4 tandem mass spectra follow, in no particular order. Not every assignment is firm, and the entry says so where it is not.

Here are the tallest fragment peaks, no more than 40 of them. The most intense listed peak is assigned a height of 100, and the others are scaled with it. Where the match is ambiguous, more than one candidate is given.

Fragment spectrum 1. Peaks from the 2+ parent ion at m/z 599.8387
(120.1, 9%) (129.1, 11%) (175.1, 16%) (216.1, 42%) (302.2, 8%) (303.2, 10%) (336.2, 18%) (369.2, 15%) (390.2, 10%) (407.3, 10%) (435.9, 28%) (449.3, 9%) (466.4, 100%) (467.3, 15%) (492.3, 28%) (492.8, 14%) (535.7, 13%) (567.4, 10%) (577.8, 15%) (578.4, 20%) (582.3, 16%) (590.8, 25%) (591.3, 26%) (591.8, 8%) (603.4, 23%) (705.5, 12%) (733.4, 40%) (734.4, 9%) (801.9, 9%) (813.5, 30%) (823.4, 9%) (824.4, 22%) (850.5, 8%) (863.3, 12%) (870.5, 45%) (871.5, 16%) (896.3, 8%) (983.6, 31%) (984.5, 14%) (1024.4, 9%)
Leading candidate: SQLGPIHPPPR [confident, 99%]
Theoretical neutral mass: 1197.6618 Da | Precursor mass error: +0.8 ppm | Share of listed intensity explained: 68% | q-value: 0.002
Interpreted peaks:
ion	m/z
y1	175.1
b2	216.1
y5^2+	302.2
y3 or b4-NH3	369.2
y8^2+	435.9
y4-NH3	449.3
y4	466.4
y4 isotope	467.3
y9^2+	492.3
b6-H2O	578.4
precursor-H2O^2+	590.8
y5	603.4
b7	733.4
b7 isotope	734.4
y7	813.5
y8	870.5
y8 isotope	871.5
y9	983.6
y9 isotope	984.5
b10	1024.4

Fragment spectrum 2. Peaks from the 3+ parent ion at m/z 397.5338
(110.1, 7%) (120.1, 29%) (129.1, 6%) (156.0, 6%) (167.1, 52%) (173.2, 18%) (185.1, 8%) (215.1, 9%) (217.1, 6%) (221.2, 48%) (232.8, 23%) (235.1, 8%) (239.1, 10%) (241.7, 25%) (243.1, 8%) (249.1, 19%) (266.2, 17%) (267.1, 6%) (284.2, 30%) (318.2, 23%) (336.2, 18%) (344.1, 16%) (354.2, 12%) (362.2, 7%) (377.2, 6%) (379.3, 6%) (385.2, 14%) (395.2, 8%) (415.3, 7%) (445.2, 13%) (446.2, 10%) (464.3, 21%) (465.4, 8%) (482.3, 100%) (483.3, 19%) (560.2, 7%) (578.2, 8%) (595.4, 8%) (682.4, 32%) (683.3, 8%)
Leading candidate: EMTFSIPTHK [confident, 99%]
Theoretical neutral mass: 1189.5801 Da | Precursor mass error: -0.5 ppm | Share of listed intensity explained: 56% | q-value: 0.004
Interpreted peaks:
ion	m/z
immonium H	110.1
immonium F	120.1
y1-H2O	129.1
y4^2+	241.7
b2-H2O	243.1
y2-H2O	266.2
y2	284.2
b3-H2O	344.1
b3	362.2
y3	385.2
y7^2+	415.3
b8-H2O^2+	445.2
y4-H2O	464.3
y4-H2O isotope	465.4
y4	482.3
y4 isotope	483.3
b5-H2O or y5-NH3	578.2
y5	595.4
y6	682.4
y6 isotope	683.3

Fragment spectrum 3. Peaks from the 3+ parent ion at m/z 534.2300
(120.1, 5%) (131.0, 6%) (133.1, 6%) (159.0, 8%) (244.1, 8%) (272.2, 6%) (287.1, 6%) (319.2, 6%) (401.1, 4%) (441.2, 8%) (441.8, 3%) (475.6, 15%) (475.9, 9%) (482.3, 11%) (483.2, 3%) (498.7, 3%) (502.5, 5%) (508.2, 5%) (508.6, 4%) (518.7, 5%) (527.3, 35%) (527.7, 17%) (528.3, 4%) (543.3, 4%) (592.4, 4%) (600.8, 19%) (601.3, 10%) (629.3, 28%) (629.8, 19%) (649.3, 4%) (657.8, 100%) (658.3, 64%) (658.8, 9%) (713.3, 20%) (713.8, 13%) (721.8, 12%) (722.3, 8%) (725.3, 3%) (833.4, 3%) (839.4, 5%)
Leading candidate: [Carbamyl]-DQGGFGDRNEYGSR [probable, 90%]
Theoretical neutral mass: 1599.6662 Da | Precursor mass error: +1.2 ppm | Share of listed intensity explained: 54% | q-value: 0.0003
Interpreted peaks:
ion	m/z
immonium F	120.1
a1	131.0
b1	159.0
y2-H2O	244.1
b2	287.1
y3	319.2
y7^2+	441.2
y4	482.3
y4 isotope	483.2
y8^2+	498.7
y9^2+	527.3
y10^2+	600.8
y11^2+	629.3
y12^2+	657.8
b13^2+	713.8
y13^2+	721.8
y6	725.3

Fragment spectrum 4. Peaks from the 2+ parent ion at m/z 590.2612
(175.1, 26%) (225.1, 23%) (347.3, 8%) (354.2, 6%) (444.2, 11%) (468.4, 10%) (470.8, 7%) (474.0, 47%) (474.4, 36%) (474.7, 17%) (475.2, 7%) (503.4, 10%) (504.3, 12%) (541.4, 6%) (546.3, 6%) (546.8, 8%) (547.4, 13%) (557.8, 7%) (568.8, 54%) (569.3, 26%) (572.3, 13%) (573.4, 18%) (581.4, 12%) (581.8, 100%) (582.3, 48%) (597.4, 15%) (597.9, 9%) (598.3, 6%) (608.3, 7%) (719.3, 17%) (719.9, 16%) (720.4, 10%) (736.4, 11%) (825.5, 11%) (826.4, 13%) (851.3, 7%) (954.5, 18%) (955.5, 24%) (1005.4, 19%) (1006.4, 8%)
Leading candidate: [Carbamyl]-ERDQGGFGDR [likely, 70%]; another sequence or form [unlikely, 30%]
Interpreted peaks:
ion	m/z
y1	175.1
y3	347.3
b3	444.2
b9^2+	503.4
y9^2+	504.3
b4	572.3
precursor-H2O^2+	581.4
y6	608.3
y7-NH3	719.3
y7	736.4
y8	851.3
b9	1005.4
b9 isotope	1006.4

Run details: The sample was prepared from Homo sapiens. enzyme=trypsin. Spectra were acquired by HCD fragmentation; the instrument was Orbitrap Fusion Lumos. Low-resolution MS/MS; allow 0.5 m/z on fragment masses.